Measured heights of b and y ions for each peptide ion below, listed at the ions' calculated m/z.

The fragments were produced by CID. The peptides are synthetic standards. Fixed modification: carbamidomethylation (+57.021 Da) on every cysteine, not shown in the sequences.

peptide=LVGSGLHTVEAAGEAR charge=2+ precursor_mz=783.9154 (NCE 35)
246.156/160 [y2]
270.181/20 [b3]
357.213/10 [b4]
375.199/30 [y3]
383.216/20 [b8^2]
414.235/30 [b5]
432.220/120 [y4]
452.230/50 [y9^2]
497.272/10 [b10^2]
503.257/140 [y5]
520.760/150 [y10^2]
527.319/70 [b6]
568.309/40 [b12^2]
574.294/370 [y6]
577.302/30 [y11^2]
596.820/40 [b13^2]
605.812/80 [y12^2]
649.328/170 [y13^2]
661.341/10 [b14^2]
664.378/360 [b7]
677.839/909 [y14^2]
696.859/20 [b15^2]
703.337/519 [y7]
727.373/220 [y15^2]
765.425/599 [b8]
802.405/420 [y8]
864.494/180 [b9]
903.453/909 [y9]
993.536/190 [b10]
1040.512/999 [y10]
1064.573/120 [b11]
1135.611/140 [b12]
1153.596/80 [y11]
1192.632/30 [b13]
1210.617/110 [y12]
1297.650/20 [y13]
1321.675/220 [b14]
1354.671/130 [y14]
1392.712/30 [b15]

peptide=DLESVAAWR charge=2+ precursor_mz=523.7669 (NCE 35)
175.119/70 [y1]
229.118/210 [b2]
345.190/10 [y6^2]
358.161/180 [b3]
361.198/250 [y2]
409.711/90 [y7^2]
432.235/330 [y3]
445.193/140 [b4]
466.253/80 [y8^2]
503.272/999 [y4]
544.261/250 [b5]
602.341/190 [y5]
615.298/210 [b6]
686.336/140 [b7]
689.373/420 [y6]
818.416/360 [y7]
872.415/60 [b8]

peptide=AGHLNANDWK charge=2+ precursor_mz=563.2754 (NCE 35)
266.125/210 [b3]
317.153/10 [y5^2]
333.192/999 [y2]
379.209/160 [b4]
430.717/30 [y7^2]
448.219/260 [y3]
490.223/80 [b9^2]
493.252/110 [b5]
499.246/999 [y8^2]
527.757/150 [y9^2]
633.299/130 [y5]
678.332/50 [b7]
747.342/490 [y6]
793.359/929 [b8]
860.426/340 [y7]
979.438/150 [b9]
997.485/30 [y8]